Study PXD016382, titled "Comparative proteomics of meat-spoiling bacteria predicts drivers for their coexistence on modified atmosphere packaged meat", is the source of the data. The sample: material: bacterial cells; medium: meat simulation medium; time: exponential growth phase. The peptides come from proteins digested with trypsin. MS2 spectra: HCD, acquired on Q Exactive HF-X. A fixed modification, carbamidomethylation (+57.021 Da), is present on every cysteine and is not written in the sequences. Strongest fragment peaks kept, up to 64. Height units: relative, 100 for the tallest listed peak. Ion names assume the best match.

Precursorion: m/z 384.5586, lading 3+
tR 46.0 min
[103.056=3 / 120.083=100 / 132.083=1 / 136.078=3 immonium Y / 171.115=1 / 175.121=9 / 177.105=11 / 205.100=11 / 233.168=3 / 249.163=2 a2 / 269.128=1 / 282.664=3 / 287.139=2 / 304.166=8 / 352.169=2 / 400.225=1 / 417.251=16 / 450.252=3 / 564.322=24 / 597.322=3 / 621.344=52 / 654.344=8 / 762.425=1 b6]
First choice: LYLSWVDKK
Confidence: 0.60
Lower-ranked matches: nothing close